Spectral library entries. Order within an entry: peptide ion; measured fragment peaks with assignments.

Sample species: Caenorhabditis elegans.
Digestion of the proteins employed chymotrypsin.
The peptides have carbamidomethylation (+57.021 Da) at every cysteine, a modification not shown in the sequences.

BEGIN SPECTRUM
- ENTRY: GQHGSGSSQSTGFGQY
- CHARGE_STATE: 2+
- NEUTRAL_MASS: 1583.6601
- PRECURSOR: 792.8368
136.076   21 = Imm-Y
143.082   9
147.076   13
155.082   10
165.055   10
169.061   39 = b2-17
177.102   32 = int. GF-28
182.081   27 = y1
186.087   100 = b2
189.087   10 = int. ST
195.087   16 = int. HG
198.087   10 = int. SQ-18
200.103   21
205.097   63 = int. GF
216.098   15 = int. SQ
222.124   21
228.098   15
240.134   10
247.108   33
257.125   11
271.140   16
279.145   12
292.129   75 = y2-18
305.136   35 = b3-18
310.140   17 = y2
323.146   39 = b3
333.109   16
333.156   27 = int. FGQ
336.155   17
350.135   66 = y3-17
358.160   11
363.142   10 = b4-17
367.162   10 = y3
380.168   28 = b4
386.205   10
413.676   10 = b9(2+)
448.187   10 = b10-18(2+)
467.200   30 = b5
489.707   15
524.222   22 = b6
593.244   19 = b7-18
611.254   35 = b7
641.264   22
662.266   12
680.275   29 = b8-18
697.300   12
715.313   20
808.335   41 = b9-18
826.346   54 = b9
868.364   14
886.369   13
895.366   33 = b10-18
913.375   31 = b10
978.400   20
996.415   35 = b11-18
1014.429   27 = b11
1035.427   27
1053.437   48 = b12-18
1071.447   83 = b12
1190.521   35 = a13
1200.501   13 = b13-18
1218.515   51 = b13
1257.522   10 = b14-18
1275.535   26 = b14
END SPECTRUM
Certainty: 0.99